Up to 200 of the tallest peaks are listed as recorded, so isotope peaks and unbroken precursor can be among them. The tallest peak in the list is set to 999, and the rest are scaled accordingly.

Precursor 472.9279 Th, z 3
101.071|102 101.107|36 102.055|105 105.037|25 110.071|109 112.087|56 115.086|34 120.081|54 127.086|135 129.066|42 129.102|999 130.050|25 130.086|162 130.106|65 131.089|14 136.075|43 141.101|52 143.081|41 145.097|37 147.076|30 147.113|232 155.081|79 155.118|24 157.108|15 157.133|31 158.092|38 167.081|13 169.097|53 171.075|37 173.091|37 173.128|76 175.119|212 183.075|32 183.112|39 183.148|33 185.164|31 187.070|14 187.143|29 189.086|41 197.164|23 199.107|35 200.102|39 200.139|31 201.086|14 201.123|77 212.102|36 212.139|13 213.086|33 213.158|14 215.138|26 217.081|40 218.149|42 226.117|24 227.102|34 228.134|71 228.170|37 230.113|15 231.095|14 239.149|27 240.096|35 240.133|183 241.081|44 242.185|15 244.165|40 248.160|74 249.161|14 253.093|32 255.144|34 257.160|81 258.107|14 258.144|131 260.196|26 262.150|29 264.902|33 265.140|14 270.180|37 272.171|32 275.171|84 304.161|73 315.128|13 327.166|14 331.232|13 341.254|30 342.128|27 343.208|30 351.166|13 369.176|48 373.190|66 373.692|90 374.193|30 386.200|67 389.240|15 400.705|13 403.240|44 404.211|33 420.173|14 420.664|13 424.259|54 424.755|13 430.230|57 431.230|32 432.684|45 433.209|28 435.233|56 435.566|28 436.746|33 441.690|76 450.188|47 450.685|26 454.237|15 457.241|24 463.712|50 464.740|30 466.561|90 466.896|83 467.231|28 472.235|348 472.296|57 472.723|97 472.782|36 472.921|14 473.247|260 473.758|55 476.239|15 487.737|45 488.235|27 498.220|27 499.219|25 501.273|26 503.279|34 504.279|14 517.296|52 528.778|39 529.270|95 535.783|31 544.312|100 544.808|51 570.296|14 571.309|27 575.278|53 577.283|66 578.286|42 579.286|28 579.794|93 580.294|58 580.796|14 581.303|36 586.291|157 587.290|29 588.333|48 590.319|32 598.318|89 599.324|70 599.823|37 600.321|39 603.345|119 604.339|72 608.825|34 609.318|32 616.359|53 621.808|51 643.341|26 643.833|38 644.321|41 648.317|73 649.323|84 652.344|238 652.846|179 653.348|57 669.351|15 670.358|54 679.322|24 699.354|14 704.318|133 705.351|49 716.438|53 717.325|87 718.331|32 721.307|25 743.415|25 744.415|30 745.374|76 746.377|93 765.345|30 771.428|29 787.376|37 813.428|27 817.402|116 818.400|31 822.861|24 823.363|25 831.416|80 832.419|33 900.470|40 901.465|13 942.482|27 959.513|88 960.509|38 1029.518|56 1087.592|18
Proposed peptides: {"ISEKKDQALEQK": "high, 99%"}
Modified residues: none
Formula: C60H105N17O22
Intensity explained: 31%
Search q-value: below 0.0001
Neutral mass: 1415.762 Da
Order taken from the database: D6-Q7
Explained peaks: y1 147.113, y2 275.171, y3 404.211, y4 517.296, y5 588.333, y7 831.416, y8 959.513, y9(2+) 544.312, y10(2+) 608.825, y11(2+) 652.344, y11(3+) 435.233, b2 201.123, b8 900.470, y1-H2O 129.102, y1-NH3 130.086, y2-H2O 257.160, y2-NH3 258.144, y3-H2O 386.200, y5-NH3 571.309, y8-NH3 942.482, y11-H2O(2+) 643.341, y11-NH3(2+) 643.833, b2-H2O 183.112, a2 173.128, int. DQA 315.128, Q immonium 101.071, K immonium 101.107, E immonium 102.055, y1-H2O isotope 130.106, y1-NH3 isotope 131.089, y11(3+) isotope 435.566, y11(2+) isotope 652.846, y11(2+) 2nd isotope 653.348, y7 isotope 832.419, b8 isotope 901.465, y8 isotope 960.509

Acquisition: Species in the dataset: Macaca mulatta and Rattus norvegicus. Sample conditions: material: dorsolateral prefrontal cortex; time: 25.3 years of age; age group: aged; extract: heat-stable fraction, total lysate (unenriched). The peptides result from digestion with trypsin. MS used: Q Exactive.